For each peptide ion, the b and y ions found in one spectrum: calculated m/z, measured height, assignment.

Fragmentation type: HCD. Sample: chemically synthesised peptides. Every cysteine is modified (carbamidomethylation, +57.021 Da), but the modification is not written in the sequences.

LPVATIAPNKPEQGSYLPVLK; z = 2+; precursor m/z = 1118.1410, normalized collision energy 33
{456.318, 100} [y4]
{1569.864, 41} [y14]
{260.197, 31} [y2]
{310.213, 29} [b3]
{482.297, 28} [b5]
{1230.673, 25} [y11]
{381.250, 21} [b4]
{666.419, 20} [b7]
{211.144, 16} [b2]
{1640.901, 14} [y15]
{595.381, 14} [b6]
{569.402, 10} [y5]
{147.113, 8} [y1]
{1779.964, 8} [b17]
{1359.763, 8} [b13]
{1666.880, 7} [b16]
{833.944, 7} [b16(2+)]
{877.496, 5} [y16(2+)]
{877.514, 5} [b9]
{1005.609, 5} [b10]
{820.954, 4} [y15(2+)]
{876.519, 4} [y8]

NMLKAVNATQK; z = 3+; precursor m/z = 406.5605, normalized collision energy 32
{731.405, 100} [y7]
{386.213, 96} [b7(2+)]
{376.219, 77} [y3]
{447.256, 76} [y4]
{430.253, 67} [y8(2+)]
{561.299, 67} [y5]
{147.113, 62} [y1]
{275.171, 34} [y2]
{660.367, 32} [y6]
{486.795, 24} [y9(2+)]
{246.091, 20} [b2]
{859.500, 16} [y8]
{366.206, 12} [y7(2+)]
{329.191, 12} [b6(2+)]
{558.307, 10} [b5]
{359.175, 9} [b3]
{552.316, 7} [y10(2+)]
{224.132, 4} [y4(2+)]
{657.375, 3} [b6]
{281.153, 2} [y5(2+)]

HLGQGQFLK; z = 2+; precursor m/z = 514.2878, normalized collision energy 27
{777.425, 100} [y7]
{251.150, 73} [b2]
{890.509, 37} [y8]
{768.379, 26} [b7]
{881.463, 18} [b8]
{147.113, 18} [y1]
{621.310, 17} [b6]
{260.197, 9} [y2]
{407.265, 6} [y3]
{592.345, 6} [y5]
{384.693, 5} [b7(2+)]
{311.159, 4} [b6(2+)]
{720.404, 4} [y6]
{436.230, 3} [b4]
{308.172, 2} [b3]
{493.252, 2} [b5]
{445.758, 1} [y8(2+)]
{535.324, 1} [y4]
{441.235, 1} [b8(2+)]

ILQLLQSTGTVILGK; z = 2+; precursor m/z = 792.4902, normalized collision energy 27
{355.234, 100} [b3]
{1003.578, 84} [y10]
{1116.662, 72} [y11]
{875.520, 71} [y9]
{468.318, 56} [b4]
{1229.746, 44} [y12]
{317.218, 35} [y3]
{204.134, 31} [y2]
{581.402, 28} [b5]
{788.488, 25} [y8]
{227.175, 23} [b2]
{679.406, 23} [y13(2+)]
{687.440, 22} [y7]
{430.302, 20} [y4]
{709.461, 12} [b6]
{1357.805, 10} [y13]
{735.948, 6} [y14(2+)]
{1267.762, 6} [b12]
{529.371, 6} [y5]
{796.493, 5} [b7]
{630.419, 4} [y6]
{147.113, 4} [y1]
{1154.678, 3} [b11]
{558.835, 3} [y11(2+)]
{1055.609, 3} [b10]
{502.293, 3} [y10(2+)]
{1380.846, 2} [b13]
{897.540, 2} [b8]
{954.562, 2} [b9]

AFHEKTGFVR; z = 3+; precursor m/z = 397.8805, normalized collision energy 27
{487.264, 100} [y8(2+)]
{478.277, 51} [y4]
{579.325, 25} [y5]
{707.420, 20} [y6]
{560.799, 16} [y9(2+)]
{836.462, 16} [y7]
{421.256, 13} [y3]
{274.187, 11} [y2]
{356.172, 9} [b3]
{175.119, 9} [y1]
{418.735, 7} [y7(2+)]
{219.113, 6} [b2]
{485.214, 5} [b4]
{613.309, 4} [b5]
{290.166, 3} [y5(2+)]
{357.682, 3} [b6(2+)]
{354.214, 3} [y6(2+)]
{211.132, 2} [y3(2+)]
{307.158, 1} [b5(2+)]
{239.642, 1} [y4(2+)]
{459.727, 1} [b8(2+)]
{771.378, 1} [b7]

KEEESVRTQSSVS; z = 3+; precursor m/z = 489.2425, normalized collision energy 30
{631.305, 100} [b11(2+)]
{680.839, 59} [b12(2+)]
{106.050, 41} [y1]
{587.789, 22} [b10(2+)]
{544.273, 16} [b9(2+)]
{205.118, 6} [y2]
{608.289, 3} [y6]
{604.791, 3} [y11(2+)]
{258.145, 2} [b2]
{387.187, 2} [b3]
{480.243, 2} [b8(2+)]
{603.262, 2} [b5]
{1261.602, 1} [b11]